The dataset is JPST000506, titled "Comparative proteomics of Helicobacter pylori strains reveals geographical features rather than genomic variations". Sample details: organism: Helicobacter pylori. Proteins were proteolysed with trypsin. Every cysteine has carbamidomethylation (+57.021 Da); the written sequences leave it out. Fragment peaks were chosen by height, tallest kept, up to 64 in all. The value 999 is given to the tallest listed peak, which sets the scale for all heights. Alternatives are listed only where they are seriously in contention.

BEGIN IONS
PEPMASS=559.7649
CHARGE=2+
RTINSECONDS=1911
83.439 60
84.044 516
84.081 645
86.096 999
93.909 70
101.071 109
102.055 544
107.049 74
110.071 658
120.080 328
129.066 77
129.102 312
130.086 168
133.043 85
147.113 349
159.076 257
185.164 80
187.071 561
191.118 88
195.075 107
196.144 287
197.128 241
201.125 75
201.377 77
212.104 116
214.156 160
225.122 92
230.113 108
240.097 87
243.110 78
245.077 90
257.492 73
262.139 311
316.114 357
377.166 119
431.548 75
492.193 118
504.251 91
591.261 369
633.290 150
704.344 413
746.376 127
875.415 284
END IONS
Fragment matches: 86.10 = immonium L/I, 84.08 = immonium K-NH3, 187.07 = b2, 102.06 = immonium E, 84.04 = immonium E-H2O, 704.34 = y6, 591.26 = y5, 316.11 = b3, 147.11 = y1, 129.10 = y1-H2O, 262.14 = y2, 159.08 = a2, 130.09 = y1-NH3, 377.17 = y3, 492.19 = y4, 245.08 = internal DE
Sequences that fit:
1. ADEVIVDDDK: 0.99
Elemental formula: C46H75N11O21
Theoretical neutral mass: 1117.5139 Da
Explained intensity: 61%
Bond coverage: 8 of 9
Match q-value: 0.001
Source protein: Peptide methionine sulfoxide reductase MsrA/MsrB (msrAB, O25011)
Species: Helicobacter pylori